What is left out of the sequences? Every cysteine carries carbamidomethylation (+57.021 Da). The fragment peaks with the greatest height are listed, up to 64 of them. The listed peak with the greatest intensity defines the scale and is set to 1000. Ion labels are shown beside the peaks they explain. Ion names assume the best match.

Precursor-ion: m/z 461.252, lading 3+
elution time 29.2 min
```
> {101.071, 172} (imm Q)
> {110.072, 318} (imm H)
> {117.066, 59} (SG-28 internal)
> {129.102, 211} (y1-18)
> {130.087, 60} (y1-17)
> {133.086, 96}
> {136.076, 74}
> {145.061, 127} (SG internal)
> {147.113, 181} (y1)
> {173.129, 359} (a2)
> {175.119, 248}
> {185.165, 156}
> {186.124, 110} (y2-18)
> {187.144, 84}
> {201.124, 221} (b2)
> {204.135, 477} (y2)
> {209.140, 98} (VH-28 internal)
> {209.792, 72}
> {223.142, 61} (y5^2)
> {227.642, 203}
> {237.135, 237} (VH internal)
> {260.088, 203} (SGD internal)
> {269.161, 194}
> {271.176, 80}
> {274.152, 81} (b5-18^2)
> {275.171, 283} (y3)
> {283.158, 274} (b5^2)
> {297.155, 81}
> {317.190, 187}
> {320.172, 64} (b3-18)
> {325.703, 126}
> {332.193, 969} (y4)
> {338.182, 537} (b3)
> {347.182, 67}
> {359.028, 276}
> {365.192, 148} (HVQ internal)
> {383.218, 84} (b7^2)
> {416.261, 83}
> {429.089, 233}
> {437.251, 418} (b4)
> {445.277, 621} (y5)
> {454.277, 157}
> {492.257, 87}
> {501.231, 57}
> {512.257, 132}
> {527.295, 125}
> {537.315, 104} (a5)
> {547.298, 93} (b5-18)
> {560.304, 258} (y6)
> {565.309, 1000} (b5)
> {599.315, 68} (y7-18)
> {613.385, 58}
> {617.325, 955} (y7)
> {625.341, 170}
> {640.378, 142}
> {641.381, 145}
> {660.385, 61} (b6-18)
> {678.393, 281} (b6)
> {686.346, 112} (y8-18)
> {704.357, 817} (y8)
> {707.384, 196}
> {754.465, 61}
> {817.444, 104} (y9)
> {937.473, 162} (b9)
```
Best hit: TVHVQLSGDLGAGK - near certain
Molecular formula: C59H100N18O20
Calculated mass: 1380.7361 Da
Bond coverage: 12 of 13
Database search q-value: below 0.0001
Protein's organism: Cupriavidus necator
Observed mass: 1380.734 Da
Likely interfering peptide: ERLQIILAHER/3 at m/z 459.94, with y1 175.119, y4 512.257, b4 527.295, y5 625.341, b5 640.378

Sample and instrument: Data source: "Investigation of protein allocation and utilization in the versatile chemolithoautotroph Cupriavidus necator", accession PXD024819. In terms of species, the sample is from Cupriavidus necator H16. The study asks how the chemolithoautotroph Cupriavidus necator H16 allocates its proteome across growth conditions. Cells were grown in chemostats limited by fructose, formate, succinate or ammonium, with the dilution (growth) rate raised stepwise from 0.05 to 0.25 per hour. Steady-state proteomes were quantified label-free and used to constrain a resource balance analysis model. The sample: strain: H16 (DSM 428); genome: GCA_000009285.2; material: whole cells; setting: chemostat steady state; medium: minimal medium, ammonium limitation (fructose carbon source); dilution rate: 0.25 per hour. Digestion was done with trypsin. For these measurements the instrument was Q Exactive HF and fragmentation was done by HCD.